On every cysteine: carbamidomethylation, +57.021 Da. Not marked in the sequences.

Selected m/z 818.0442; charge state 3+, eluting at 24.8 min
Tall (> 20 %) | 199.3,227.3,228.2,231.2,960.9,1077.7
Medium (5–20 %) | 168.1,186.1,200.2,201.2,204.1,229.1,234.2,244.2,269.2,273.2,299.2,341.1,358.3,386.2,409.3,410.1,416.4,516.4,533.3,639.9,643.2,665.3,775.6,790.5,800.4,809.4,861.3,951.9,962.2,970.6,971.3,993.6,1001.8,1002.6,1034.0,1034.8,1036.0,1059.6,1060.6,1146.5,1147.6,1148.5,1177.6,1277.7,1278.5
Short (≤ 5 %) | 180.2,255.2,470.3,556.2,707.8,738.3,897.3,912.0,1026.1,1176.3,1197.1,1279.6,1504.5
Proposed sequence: ASNIM[Oxidation]PSSSFHMSPTSNEDLRK 0.99
Molecular formula: C101H162N30O37S2
Precursor mass error: -2.1 ppm
Bond coverage: 9 of 21
From protein: Rab11 family-interacting protein 2 (RAB11FIP2, Q7L804)
Residues: 414-435
Order not fixed by the main ion series: A1-N3, S7-F10, P14-D19, L20-K22
Ions assigned: {"b(3)-18": 255.2, "b(3)": 273.2, "a(4)": 358.3, "b(4)": 386.2, "y(3)": 416.4, "b(5)": 533.3, "y(12)^2": 707.8, "y(16)^2": 912.0, "y(17)^2": 960.9, "y(18)^2": 1034.0, "y(9)": 1059.6, "y(9) isotope": 1060.6, "y(10)": 1146.5, "y(11)": 1277.7, "a(12)": 1278.5}

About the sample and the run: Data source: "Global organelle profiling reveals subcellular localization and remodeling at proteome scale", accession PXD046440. Species listed for the study: Homo sapiens and Human coronavirus OC43. Recorded for this sample: strain: HEK293; material: cells. The sample was digested using trypsin. The mass spectrometer used was Orbitrap Fusion Lumos, with HCD as the fragmentation method. MS2 resolution: low (0.5 m/z tolerance).